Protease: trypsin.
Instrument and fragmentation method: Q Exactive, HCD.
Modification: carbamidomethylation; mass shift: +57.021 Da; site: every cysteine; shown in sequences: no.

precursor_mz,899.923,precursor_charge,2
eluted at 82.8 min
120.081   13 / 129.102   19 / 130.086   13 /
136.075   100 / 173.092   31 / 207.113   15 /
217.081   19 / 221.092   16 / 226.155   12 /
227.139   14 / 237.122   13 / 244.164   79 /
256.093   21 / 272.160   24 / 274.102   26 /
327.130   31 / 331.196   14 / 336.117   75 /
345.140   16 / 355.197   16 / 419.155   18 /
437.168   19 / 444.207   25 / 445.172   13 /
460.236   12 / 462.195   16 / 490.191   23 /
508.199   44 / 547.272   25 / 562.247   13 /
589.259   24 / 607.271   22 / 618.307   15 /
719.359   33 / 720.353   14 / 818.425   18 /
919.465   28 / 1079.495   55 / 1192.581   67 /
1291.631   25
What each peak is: 244.16 y2; 460.24 y4; 547.27 y5; 618.31 y6; 719.36 y7; 818.43 y8; 919.47 y9; 1079.50 y10; 1192.58 y11; 1291.63 y12; 221.09 b2; 336.12 b3; 437.17 b4; 508.20 b5; 607.27 b6; 720.35 b7; 129.10 y1-H2O; 130.09 y1-NH3; 226.16 y2-H2O; 227.14 y2-NH3; 355.20 y3-H2O; 419.16 b4-H2O; 490.19 b5-H2O; 589.26 b6-H2O; 173.09 internal-TA; 217.08 internal-DT; 256.09 internal-GDT-H2O; 272.16 internal-TAV; 274.10 internal-GDT; 345.14 internal-GDTA; 136.08 imm(Y)
Putative peptide: YGDTAVLCTVTASSEPK
Match probability: 99%
PTMs: only the fixed ones
Chemical formula: C76H123N19O29S
Calculated mass: 1797.8455 Da
Cleavages seen: 13 of 16
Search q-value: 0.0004
Measured neutral mass: 1797.831 Da
Order not shown by the fragments: Y1-G2, S14-E15, P16-K17